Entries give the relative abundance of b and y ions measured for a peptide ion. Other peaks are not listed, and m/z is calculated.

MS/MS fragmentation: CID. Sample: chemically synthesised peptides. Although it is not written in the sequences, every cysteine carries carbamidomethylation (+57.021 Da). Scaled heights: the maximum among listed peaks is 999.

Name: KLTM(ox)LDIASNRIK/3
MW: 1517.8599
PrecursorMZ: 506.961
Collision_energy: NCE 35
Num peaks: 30
147.113 12 y(1)
242.186 35 b(2)
260.197 24 y(2)
302.180 12 b(5)++
309.190 94 y(5)++
343.234 24 b(3)
344.709 165 y(6)++
359.694 47 b(6)++
401.251 540 y(7)++
416.298 71 y(3)
451.754 24 b(8)++
458.764 59 y(8)++
490.269 118 b(4)
495.270 247 b(9)++
515.306 35 y(9)++
530.341 106 y(4)
552.292 24 b(10)++
588.824 59 y(10)++
603.353 47 b(5)
617.373 470 y(5)
630.342 235 b(11)++
639.348 658 y(11)++
686.884 200 b(12)++
688.410 341 y(6)
695.890 999 y(12)++
718.380 376 b(6)
801.494 71 y(7)
831.464 118 b(7)
902.502 24 b(8)
916.521 12 y(8)

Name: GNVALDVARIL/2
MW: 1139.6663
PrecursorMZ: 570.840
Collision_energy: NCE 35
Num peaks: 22
172.072 10 b(2)
245.186 170 y(2)
271.140 60 b(3)
342.177 70 b(4)
343.713 10 y(6)++
400.255 10 y(7)++
401.287 220 y(3)
435.774 20 y(8)++
448.751 929 b(9)++
455.261 210 b(5)
472.324 260 y(4)
485.308 40 y(9)++
505.293 999 b(10)++
542.330 110 y(10)++
669.357 110 b(7)
686.420 280 y(6)
740.394 100 b(8)
799.504 170 y(7)
870.541 130 y(8)
896.495 579 b(9)
969.609 20 y(9)
1009.579 200 b(10)

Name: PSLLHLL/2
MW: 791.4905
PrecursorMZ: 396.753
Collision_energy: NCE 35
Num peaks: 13
132.102 20 y(1)
185.092 150 b(2)
245.186 310 y(2)
274.663 460 b(5)++
298.176 80 b(3)
331.205 999 b(6)++
382.245 160 y(3)
411.260 50 b(4)
495.329 130 y(4)
548.319 859 b(5)
608.413 380 y(5)
661.403 110 b(6)
695.445 370 y(6)

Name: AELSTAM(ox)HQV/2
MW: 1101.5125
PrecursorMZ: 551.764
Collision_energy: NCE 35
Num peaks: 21
201.087 300 b(2)
246.145 20 y(2)
314.171 270 b(3)
351.666 10 y(6)++
383.204 160 y(3)
395.182 20 y(7)++
401.203 110 b(4)
429.195 40 b(8)++
451.724 999 y(8)++
493.224 270 b(9)++
502.251 150 b(5)
516.245 70 y(9)++
530.239 270 y(4)
573.288 50 b(6)
601.276 270 y(5)
702.324 310 y(6)
720.323 50 b(7)
789.356 629 y(7)
857.382 30 b(8)
902.440 250 y(8)
985.441 20 b(9)

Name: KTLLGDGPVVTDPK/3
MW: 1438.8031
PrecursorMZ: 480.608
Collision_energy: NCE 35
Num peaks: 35
147.113 20 y(1)
172.121 20 b(3)++
228.663 30 b(4)++
230.150 30 b(2)
244.166 709 y(2)
257.173 10 b(5)++
280.158 160 y(5)++
314.687 20 b(6)++
329.692 20 y(6)++
343.234 100 b(3)
359.193 120 y(3)
378.219 210 y(7)++
391.724 130 b(8)++
406.729 160 y(8)++
441.258 270 b(9)++
456.318 170 b(4)
460.240 699 y(4)
464.243 80 y(9)++
490.792 180 b(10)++
492.753 40 y(10)++
513.340 70 b(5)
541.316 170 b(11)++
549.295 60 y(11)++
559.309 999 y(5)
598.830 559 b(12)++
605.838 30 y(12)++
628.366 100 b(6)
647.356 40 b(13)++
656.361 20 y(13)++
658.377 150 y(6)
685.388 200 b(7)
755.430 40 y(7)
782.441 10 b(8)
812.451 20 y(8)
881.509 120 b(9)